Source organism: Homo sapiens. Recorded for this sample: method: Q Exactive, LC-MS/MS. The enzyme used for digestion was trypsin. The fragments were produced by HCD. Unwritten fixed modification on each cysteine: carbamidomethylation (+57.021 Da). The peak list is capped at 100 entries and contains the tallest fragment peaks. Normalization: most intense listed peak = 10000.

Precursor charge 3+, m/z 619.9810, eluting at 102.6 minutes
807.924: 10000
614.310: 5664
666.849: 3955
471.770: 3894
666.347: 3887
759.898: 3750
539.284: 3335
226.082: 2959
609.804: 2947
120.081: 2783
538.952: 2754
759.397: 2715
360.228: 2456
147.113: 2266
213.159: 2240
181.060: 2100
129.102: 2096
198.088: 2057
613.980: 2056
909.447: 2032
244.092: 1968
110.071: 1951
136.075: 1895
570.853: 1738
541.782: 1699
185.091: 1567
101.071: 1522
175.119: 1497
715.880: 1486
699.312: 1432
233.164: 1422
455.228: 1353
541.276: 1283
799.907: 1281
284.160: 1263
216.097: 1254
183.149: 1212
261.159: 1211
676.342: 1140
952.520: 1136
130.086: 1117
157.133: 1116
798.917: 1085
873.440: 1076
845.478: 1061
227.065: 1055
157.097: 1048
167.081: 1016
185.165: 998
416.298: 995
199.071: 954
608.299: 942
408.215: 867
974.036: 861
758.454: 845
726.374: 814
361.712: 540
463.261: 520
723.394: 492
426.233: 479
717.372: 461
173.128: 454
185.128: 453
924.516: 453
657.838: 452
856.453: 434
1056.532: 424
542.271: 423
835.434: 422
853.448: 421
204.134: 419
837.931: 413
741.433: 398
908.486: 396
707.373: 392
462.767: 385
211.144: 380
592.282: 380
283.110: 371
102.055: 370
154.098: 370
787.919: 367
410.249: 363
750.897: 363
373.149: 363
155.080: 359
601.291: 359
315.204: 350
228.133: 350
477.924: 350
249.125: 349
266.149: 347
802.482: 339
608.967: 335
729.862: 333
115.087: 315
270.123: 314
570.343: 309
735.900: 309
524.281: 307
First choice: QDPSVLHTEEMRFLR (confidence 98%)
Modified residues: none | Molecular formula: C80H128N24O25S | Precursor error: +0.5 ppm | Matched intensity: 51% | Observed mass: 1856.921 Da | Order not fixed by the main ion series: Q1-D2, T8-E9, M11-L14
Ions assigned: a1 = 101.071 | imm E = 102.055 | imm H = 110.071 | imm F = 120.081 | y1 = 175.119 | a2 = 216.097 | b2-H2O = 226.082 | b2-NH3 = 227.065 | b2 = 244.092 | internal PSV-H2O = 266.149 | internal PSV = 284.160 | y5++ = 361.712 | y6++ = 426.233 | y13+++ = 538.952 | y13+++ M+1 = 539.284 | y8++ = 541.276 | y8++ M+1 = 541.782 | y9-NH3++ = 601.291 | y9++ = 609.804 | p-H2O+++ = 613.980 | p-NH3+++ = 614.310 | y10-NH3++ = 657.838 | y10++ = 666.347 | y10++ M+1 = 666.849 | y11-NH3++ = 707.373 | y11++ = 715.880 | y12++ = 759.397 | y12++ M+1 = 759.898 | y13-H2O++ = 798.917 | y13++ = 807.924